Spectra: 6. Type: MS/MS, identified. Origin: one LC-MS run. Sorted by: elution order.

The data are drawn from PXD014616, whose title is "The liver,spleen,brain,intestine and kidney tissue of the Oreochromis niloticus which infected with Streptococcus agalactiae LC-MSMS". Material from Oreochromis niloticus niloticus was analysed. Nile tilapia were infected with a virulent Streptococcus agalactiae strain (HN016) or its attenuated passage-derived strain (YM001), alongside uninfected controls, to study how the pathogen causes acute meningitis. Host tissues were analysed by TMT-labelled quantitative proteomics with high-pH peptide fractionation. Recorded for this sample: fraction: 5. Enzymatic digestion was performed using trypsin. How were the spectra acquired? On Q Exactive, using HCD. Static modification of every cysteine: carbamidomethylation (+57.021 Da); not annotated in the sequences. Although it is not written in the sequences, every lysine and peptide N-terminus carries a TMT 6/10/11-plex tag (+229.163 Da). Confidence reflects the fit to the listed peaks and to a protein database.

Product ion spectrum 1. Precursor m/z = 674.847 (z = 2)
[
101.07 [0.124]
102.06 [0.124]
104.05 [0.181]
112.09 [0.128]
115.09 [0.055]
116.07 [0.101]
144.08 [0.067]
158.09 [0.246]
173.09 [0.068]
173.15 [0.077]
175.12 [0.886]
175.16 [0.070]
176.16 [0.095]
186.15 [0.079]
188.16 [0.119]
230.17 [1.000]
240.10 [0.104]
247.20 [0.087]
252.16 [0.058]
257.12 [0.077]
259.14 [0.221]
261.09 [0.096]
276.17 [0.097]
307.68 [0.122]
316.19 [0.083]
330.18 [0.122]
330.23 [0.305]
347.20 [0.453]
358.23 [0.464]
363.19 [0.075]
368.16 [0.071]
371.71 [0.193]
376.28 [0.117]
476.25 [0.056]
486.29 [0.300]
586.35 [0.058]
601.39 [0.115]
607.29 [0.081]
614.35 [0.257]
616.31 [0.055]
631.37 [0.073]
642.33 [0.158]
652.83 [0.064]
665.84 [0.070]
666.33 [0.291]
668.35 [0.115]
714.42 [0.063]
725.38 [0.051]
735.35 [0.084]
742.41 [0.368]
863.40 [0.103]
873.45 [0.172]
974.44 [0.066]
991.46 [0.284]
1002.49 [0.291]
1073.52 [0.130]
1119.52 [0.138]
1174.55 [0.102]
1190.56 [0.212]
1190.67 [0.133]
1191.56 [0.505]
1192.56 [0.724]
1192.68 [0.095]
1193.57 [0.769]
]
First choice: QQQQMEATR, 0.99
Matched intensity: 60% | Backbone bonds with an ion: 8 of 8
Matched peaks:
[
101.07 [0.124] immonium Q
102.06 [0.124] immonium E
104.05 [0.181] immonium M
112.09 [0.128] immonium R-NH3
115.09 [0.055] unassigned
116.07 [0.101] unassigned
144.08 [0.067] unassigned
158.09 [0.246] y1-NH3
173.09 [0.068] internal AT
173.15 [0.077] unassigned
175.12 [0.886] y1
175.16 [0.070] unassigned
176.16 [0.095] unassigned
186.15 [0.079] unassigned
188.16 [0.119] unassigned
230.17 [1.000] tag ion
240.10 [0.104] unassigned
247.20 [0.087] unassigned
252.16 [0.058] unassigned
257.12 [0.077] internal QQ
259.14 [0.221] y2-NH3
261.09 [0.096] internal ME
276.17 [0.097] y2
307.68 [0.122] unassigned
316.19 [0.083] unassigned
330.18 [0.122] y3-NH3
330.23 [0.305] a1
347.20 [0.453] y3
358.23 [0.464] b1
363.19 [0.075] unassigned
368.16 [0.071] unassigned
371.71 [0.193] unassigned
376.28 [0.117] unassigned
476.25 [0.056] y4
486.29 [0.300] b2
586.35 [0.058] a3
601.39 [0.115] unassigned
607.29 [0.081] y5
614.35 [0.257] b3
616.31 [0.055] unassigned
631.37 [0.073] unassigned
642.33 [0.158] unassigned
652.83 [0.064] unassigned
665.84 [0.070] prec-H2O++
666.33 [0.291] prec-NH3++
668.35 [0.115] unassigned
714.42 [0.063] a4
725.38 [0.051] b4-NH3
735.35 [0.084] y6
742.41 [0.368] b4
863.40 [0.103] y7
873.45 [0.172] b5
974.44 [0.066] y8-NH3
991.46 [0.284] y8
1002.49 [0.291] b6
1073.52 [0.130] b7
1119.52 [0.138] unassigned
1174.55 [0.102] unassigned
1190.56 [0.212] unassigned
1190.67 [0.133] unassigned
1191.56 [0.505] unassigned
1192.56 [0.724] unassigned
1192.68 [0.095] unassigned
1193.57 [0.769] unassigned
]

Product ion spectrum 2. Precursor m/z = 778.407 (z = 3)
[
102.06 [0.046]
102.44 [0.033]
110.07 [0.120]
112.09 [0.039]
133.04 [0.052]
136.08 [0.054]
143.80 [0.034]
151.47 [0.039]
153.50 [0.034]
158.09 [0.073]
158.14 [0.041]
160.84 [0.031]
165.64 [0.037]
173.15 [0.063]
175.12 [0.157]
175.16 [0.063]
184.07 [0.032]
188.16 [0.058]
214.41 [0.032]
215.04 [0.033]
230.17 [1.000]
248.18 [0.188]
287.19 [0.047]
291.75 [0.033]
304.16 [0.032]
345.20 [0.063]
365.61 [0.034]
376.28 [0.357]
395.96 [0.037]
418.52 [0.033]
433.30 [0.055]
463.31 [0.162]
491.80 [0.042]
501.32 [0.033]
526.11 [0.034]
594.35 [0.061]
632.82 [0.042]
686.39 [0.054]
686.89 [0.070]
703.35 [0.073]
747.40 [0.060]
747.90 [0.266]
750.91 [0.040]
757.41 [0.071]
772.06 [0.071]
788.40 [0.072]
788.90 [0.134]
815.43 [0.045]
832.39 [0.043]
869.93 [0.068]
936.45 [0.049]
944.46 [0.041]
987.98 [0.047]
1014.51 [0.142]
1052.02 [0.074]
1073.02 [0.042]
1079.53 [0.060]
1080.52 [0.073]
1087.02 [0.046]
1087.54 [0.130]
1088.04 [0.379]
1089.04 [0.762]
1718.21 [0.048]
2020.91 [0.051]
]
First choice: GASEEEEKGAEYMSK picked at isotope +1, 0.99
Matched intensity: 43% | Backbone bonds with an ion: 11 of 14
Matched peaks:
[
102.06 [0.046] immonium E
102.44 [0.033] unassigned
110.07 [0.120] unassigned
112.09 [0.039] unassigned
133.04 [0.052] unassigned
136.08 [0.054] immonium Y
143.80 [0.034] unassigned
151.47 [0.039] unassigned
153.50 [0.034] unassigned
158.09 [0.073] unassigned
158.14 [0.041] unassigned
160.84 [0.031] unassigned
165.64 [0.037] unassigned
173.15 [0.063] unassigned
175.12 [0.157] unassigned
175.16 [0.063] unassigned
184.07 [0.032] unassigned
188.16 [0.058] unassigned
214.41 [0.032] unassigned
215.04 [0.033] unassigned
230.17 [1.000] tag ion
248.18 [0.188] unassigned
287.19 [0.047] b1
291.75 [0.033] unassigned
304.16 [0.032] unassigned
345.20 [0.063] unassigned
365.61 [0.034] unassigned
376.28 [0.357] y1
395.96 [0.037] unassigned
418.52 [0.033] unassigned
433.30 [0.055] unassigned
463.31 [0.162] y2
491.80 [0.042] unassigned
501.32 [0.033] unassigned
526.11 [0.034] unassigned
594.35 [0.061] y3
632.82 [0.042] unassigned
686.39 [0.054] y8++
686.89 [0.070] y8++ isotope
703.35 [0.073] b5
747.40 [0.060] unassigned
747.90 [0.266] unassigned
750.91 [0.040] y9++
757.41 [0.071] y4
772.06 [0.071] prec-H2O+++
788.40 [0.072] b11++
788.90 [0.134] b11++ isotope
815.43 [0.045] y10++
832.39 [0.043] b6
869.93 [0.068] b12++
936.45 [0.049] unassigned
944.46 [0.041] y12++
987.98 [0.047] y13++
1014.51 [0.142] y7
1052.02 [0.074] unassigned
1073.02 [0.042] unassigned
1079.53 [0.060] unassigned
1080.52 [0.073] unassigned
1087.02 [0.046] unassigned
1087.54 [0.130] unassigned
1088.04 [0.379] unassigned
1089.04 [0.762] unassigned
1718.21 [0.048] unassigned
2020.91 [0.051] unassigned
]

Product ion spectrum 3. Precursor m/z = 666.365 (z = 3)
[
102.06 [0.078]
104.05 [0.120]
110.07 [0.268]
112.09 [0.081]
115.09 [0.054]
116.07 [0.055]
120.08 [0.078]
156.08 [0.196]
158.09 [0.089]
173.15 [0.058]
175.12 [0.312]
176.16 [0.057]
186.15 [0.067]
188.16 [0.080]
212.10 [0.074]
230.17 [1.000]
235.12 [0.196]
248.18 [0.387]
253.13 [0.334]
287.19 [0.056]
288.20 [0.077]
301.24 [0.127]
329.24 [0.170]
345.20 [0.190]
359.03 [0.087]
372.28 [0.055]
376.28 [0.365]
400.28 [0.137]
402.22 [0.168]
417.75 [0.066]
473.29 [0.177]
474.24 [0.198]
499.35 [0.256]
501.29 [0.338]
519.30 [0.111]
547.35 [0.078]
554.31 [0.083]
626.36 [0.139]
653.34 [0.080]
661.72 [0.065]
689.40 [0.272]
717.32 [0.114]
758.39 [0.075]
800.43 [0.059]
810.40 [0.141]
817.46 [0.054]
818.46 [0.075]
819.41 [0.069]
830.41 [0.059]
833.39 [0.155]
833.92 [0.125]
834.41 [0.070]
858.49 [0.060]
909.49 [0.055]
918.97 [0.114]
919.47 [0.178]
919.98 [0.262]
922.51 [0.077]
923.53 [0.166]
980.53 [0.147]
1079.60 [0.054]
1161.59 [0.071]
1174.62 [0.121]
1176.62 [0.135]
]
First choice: VFAMRPNMEPTDK picked at isotope +3, 0.98
Matched intensity: 32% | Backbone bonds with an ion: 6 of 12
Matched peaks:
[
102.06 [0.078] immonium E
104.05 [0.120] immonium M
110.07 [0.268] unassigned
112.09 [0.081] immonium R-NH3
115.09 [0.054] unassigned
116.07 [0.055] unassigned
120.08 [0.078] immonium F
156.08 [0.196] unassigned
158.09 [0.089] unassigned
173.15 [0.058] unassigned
175.12 [0.312] unassigned
176.16 [0.057] unassigned
186.15 [0.067] unassigned
188.16 [0.080] unassigned
212.10 [0.074] unassigned
230.17 [1.000] tag ion
235.12 [0.196] unassigned
248.18 [0.387] unassigned
253.13 [0.334] unassigned
287.19 [0.056] unassigned
288.20 [0.077] unassigned
301.24 [0.127] a1
329.24 [0.170] b1
345.20 [0.190] unassigned
359.03 [0.087] unassigned
372.28 [0.055] unassigned
376.28 [0.365] y1
400.28 [0.137] unassigned
402.22 [0.168] unassigned
417.75 [0.066] b5++
473.29 [0.177] y2-H2O
474.24 [0.198] unassigned
499.35 [0.256] unassigned
501.29 [0.338] unassigned
519.30 [0.111] unassigned
547.35 [0.078] b3
554.31 [0.083] unassigned
626.36 [0.139] unassigned
653.34 [0.080] b9++
661.72 [0.065] unassigned
689.40 [0.272] y4
717.32 [0.114] unassigned
758.39 [0.075] unassigned
800.43 [0.059] y5-H2O
810.40 [0.141] unassigned
817.46 [0.054] b5-NH3
818.46 [0.075] y5
819.41 [0.069] unassigned
830.41 [0.059] unassigned
833.39 [0.155] unassigned
833.92 [0.125] unassigned
834.41 [0.070] unassigned
858.49 [0.060] unassigned
909.49 [0.055] unassigned
918.97 [0.114] unassigned
919.47 [0.178] unassigned
919.98 [0.262] unassigned
922.51 [0.077] unassigned
923.53 [0.166] unassigned
980.53 [0.147] unassigned
1079.60 [0.054] unassigned
1161.59 [0.071] unassigned
1174.62 [0.121] unassigned
1176.62 [0.135] b8
]

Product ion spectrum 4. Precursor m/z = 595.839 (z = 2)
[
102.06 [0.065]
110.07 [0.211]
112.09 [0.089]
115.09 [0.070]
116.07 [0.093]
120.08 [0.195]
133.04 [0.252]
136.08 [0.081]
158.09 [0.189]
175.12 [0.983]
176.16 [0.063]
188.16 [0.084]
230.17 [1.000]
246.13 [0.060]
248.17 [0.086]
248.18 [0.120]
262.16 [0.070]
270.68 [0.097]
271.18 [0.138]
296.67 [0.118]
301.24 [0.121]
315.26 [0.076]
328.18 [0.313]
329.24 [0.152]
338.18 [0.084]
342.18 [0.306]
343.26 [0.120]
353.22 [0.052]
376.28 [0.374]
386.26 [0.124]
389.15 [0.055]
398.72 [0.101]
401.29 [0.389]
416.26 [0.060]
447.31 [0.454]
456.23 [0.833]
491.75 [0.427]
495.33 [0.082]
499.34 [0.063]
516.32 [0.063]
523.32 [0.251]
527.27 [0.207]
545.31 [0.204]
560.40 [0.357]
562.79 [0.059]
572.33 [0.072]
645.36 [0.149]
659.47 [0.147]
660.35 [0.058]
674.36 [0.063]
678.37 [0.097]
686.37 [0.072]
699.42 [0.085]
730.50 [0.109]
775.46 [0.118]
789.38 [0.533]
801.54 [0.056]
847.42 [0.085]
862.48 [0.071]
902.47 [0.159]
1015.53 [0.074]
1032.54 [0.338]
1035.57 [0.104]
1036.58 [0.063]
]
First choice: LSDEDLLR picked at isotope +1, 0.99
Matched intensity: 36% | Backbone bonds with an ion: 6 of 7
Matched peaks:
[
102.06 [0.065] immonium E
110.07 [0.211] unassigned
112.09 [0.089] immonium R-NH3
115.09 [0.070] unassigned
116.07 [0.093] unassigned
120.08 [0.195] unassigned
133.04 [0.252] unassigned
136.08 [0.081] unassigned
158.09 [0.189] y1-NH3
175.12 [0.983] y1
176.16 [0.063] unassigned
188.16 [0.084] unassigned
230.17 [1.000] tag ion
246.13 [0.060] unassigned
248.17 [0.086] unassigned
248.18 [0.120] unassigned
262.16 [0.070] unassigned
270.68 [0.097] unassigned
271.18 [0.138] y2-NH3
296.67 [0.118] unassigned
301.24 [0.121] unassigned
315.26 [0.076] a1
328.18 [0.313] unassigned
329.24 [0.152] unassigned
338.18 [0.084] unassigned
342.18 [0.306] unassigned
343.26 [0.120] b1
353.22 [0.052] unassigned
376.28 [0.374] unassigned
386.26 [0.124] unassigned
389.15 [0.055] unassigned
398.72 [0.101] unassigned
401.29 [0.389] y3
416.26 [0.060] unassigned
447.31 [0.454] unassigned
456.23 [0.833] unassigned
491.75 [0.427] unassigned
495.33 [0.082] unassigned
499.34 [0.063] unassigned
516.32 [0.063] y4
523.32 [0.251] unassigned
527.27 [0.207] unassigned
545.31 [0.204] b3
560.40 [0.357] unassigned
562.79 [0.059] unassigned
572.33 [0.072] unassigned
645.36 [0.149] y5
659.47 [0.147] unassigned
660.35 [0.058] unassigned
674.36 [0.063] b4
678.37 [0.097] unassigned
686.37 [0.072] unassigned
699.42 [0.085] unassigned
730.50 [0.109] unassigned
775.46 [0.118] unassigned
789.38 [0.533] b5
801.54 [0.056] unassigned
847.42 [0.085] y7
862.48 [0.071] unassigned
902.47 [0.159] b6
1015.53 [0.074] unassigned
1032.54 [0.338] unassigned
1035.57 [0.104] unassigned
1036.58 [0.063] unassigned
]

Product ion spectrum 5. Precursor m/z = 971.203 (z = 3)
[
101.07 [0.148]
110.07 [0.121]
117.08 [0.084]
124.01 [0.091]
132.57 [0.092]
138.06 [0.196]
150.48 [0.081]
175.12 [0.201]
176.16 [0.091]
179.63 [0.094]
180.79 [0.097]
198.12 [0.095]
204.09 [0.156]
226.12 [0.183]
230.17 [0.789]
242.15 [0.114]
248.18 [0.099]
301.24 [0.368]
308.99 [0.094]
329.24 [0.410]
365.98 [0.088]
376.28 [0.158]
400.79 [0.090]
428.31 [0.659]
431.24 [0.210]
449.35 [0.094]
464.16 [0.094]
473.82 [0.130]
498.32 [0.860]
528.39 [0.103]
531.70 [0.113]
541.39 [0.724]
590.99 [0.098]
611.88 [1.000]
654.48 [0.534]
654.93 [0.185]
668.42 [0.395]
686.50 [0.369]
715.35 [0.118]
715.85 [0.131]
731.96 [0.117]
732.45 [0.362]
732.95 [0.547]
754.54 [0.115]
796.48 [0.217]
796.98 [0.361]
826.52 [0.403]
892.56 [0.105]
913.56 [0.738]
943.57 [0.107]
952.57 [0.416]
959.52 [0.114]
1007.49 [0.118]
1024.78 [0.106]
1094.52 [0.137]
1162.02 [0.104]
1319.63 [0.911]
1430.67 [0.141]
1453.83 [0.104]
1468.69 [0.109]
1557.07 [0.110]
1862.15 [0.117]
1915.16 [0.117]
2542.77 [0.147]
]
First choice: VKPPDLNLQQPQSSGVFADQQR picked at isotope +1, 0.99
Matched intensity: 53% | Backbone bonds with an ion: 11 of 21
Matched peaks:
[
101.07 [0.148] immonium Q
110.07 [0.121] unassigned
117.08 [0.084] unassigned
124.01 [0.091] unassigned
132.57 [0.092] unassigned
138.06 [0.196] unassigned
150.48 [0.081] unassigned
175.12 [0.201] y1
176.16 [0.091] unassigned
179.63 [0.094] unassigned
180.79 [0.097] unassigned
198.12 [0.095] internal QP-CO
204.09 [0.156] unassigned
226.12 [0.183] internal QP
230.17 [0.789] tag ion
242.15 [0.114] internal LQ
248.18 [0.099] unassigned
301.24 [0.368] a1
308.99 [0.094] unassigned
329.24 [0.410] b1
365.98 [0.088] unassigned
376.28 [0.158] unassigned
400.79 [0.090] unassigned
428.31 [0.659] unassigned
431.24 [0.210] y3
449.35 [0.094] unassigned
464.16 [0.094] unassigned
473.82 [0.130] unassigned
498.32 [0.860] b5++
528.39 [0.103] unassigned
531.70 [0.113] unassigned
541.39 [0.724] unassigned
590.99 [0.098] unassigned
611.88 [1.000] b7++
654.48 [0.534] unassigned
654.93 [0.185] unassigned
668.42 [0.395] b8++
686.50 [0.369] b2
715.35 [0.118] y13-H2O++
715.85 [0.131] y13-H2O++ isotope
731.96 [0.117] unassigned
732.45 [0.362] b9++
732.95 [0.547] b9++ isotope
754.54 [0.115] unassigned
796.48 [0.217] b10++
796.98 [0.361] b10++ isotope
826.52 [0.403] unassigned
892.56 [0.105] unassigned
913.56 [0.738] unassigned
943.57 [0.107] unassigned
952.57 [0.416] unassigned
959.52 [0.114] unassigned
1007.49 [0.118] y9
1024.78 [0.106] unassigned
1094.52 [0.137] y10
1162.02 [0.104] unassigned
1319.63 [0.911] y12
1430.67 [0.141] y13-NH3
1453.83 [0.104] unassigned
1468.69 [0.109] unassigned
1557.07 [0.110] unassigned
1862.15 [0.117] unassigned
1915.16 [0.117] unassigned
2542.77 [0.147] unassigned
]

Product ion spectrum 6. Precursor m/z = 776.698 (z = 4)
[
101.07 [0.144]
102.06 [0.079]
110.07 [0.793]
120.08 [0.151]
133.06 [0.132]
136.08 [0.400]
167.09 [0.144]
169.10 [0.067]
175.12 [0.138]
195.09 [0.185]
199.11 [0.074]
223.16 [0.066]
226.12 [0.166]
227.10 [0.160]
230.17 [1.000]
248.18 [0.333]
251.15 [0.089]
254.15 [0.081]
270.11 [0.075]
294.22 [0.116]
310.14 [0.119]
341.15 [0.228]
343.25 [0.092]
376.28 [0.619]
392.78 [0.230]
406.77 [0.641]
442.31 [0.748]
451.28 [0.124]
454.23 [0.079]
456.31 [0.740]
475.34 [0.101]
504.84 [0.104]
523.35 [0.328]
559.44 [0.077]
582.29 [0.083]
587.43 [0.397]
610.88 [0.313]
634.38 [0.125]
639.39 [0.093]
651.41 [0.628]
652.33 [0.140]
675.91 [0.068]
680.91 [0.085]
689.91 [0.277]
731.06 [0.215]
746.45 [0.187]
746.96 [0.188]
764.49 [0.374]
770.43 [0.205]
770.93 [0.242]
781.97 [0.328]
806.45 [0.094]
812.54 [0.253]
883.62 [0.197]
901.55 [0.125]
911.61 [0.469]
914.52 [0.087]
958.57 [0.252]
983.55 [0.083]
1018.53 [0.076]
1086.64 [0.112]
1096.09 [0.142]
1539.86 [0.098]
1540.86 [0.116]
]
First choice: KPQVPPDGTLAPENLQGHIQFK picked at isotope +2, 0.85 or KPQVPPDGTLAPEN(deam)LQGHIQFK picked at isotope +1, 0.10
The 1 Da shift has two readings: isotope or deamidation.
Matched intensity: 81% | Backbone bonds with an ion: 16 of 21
Matched peaks for the leading candidate:
[
101.07 [0.144] immonium Q
102.06 [0.079] immonium E
110.07 [0.793] immonium H
120.08 [0.151] immonium F
133.06 [0.132] unassigned
136.08 [0.400] unassigned
167.09 [0.144] internal GH-CO
169.10 [0.067] internal AP
175.12 [0.138] unassigned
195.09 [0.185] internal GH
199.11 [0.074] internal PE-CO
223.16 [0.066] internal HI-CO
226.12 [0.166] internal PQ
227.10 [0.160] internal PE
230.17 [1.000] tag ion
248.18 [0.333] unassigned
251.15 [0.089] internal HI
254.15 [0.081] unassigned
270.11 [0.075] internal PDG
294.22 [0.116] b1++
310.14 [0.119] internal PPD
341.15 [0.228] internal PEN
343.25 [0.092] unassigned
376.28 [0.619] y1
392.78 [0.230] unassigned
406.77 [0.641] b3++
442.31 [0.748] unassigned
451.28 [0.124] y5++
454.23 [0.079] internal PENL
456.31 [0.740] b4++
475.34 [0.101] unassigned
504.84 [0.104] b5++
523.35 [0.328] y2
559.44 [0.077] a1
582.29 [0.083] internal PENLQ
587.43 [0.397] b1
610.88 [0.313] b7++
634.38 [0.125] y3-NH3
639.39 [0.093] b8++
651.41 [0.628] y3
652.33 [0.140] unassigned
675.91 [0.068] unassigned
680.91 [0.085] b9-H2O++
689.91 [0.277] b9++
731.06 [0.215] y18+++
746.45 [0.187] b10++
746.96 [0.188] b10++ isotope
764.49 [0.374] y4
770.43 [0.205] y11++
770.93 [0.242] y11++ isotope
781.97 [0.328] b11++
806.45 [0.094] unassigned
812.54 [0.253] b3
883.62 [0.197] a4
901.55 [0.125] y5
911.61 [0.469] b4
914.52 [0.087] unassigned
958.57 [0.252] y6
983.55 [0.083] unassigned
1018.53 [0.076] unassigned
1086.64 [0.112] y7
1096.09 [0.142] y18++
1539.86 [0.098] y11
1540.86 [0.116] y11 isotope
]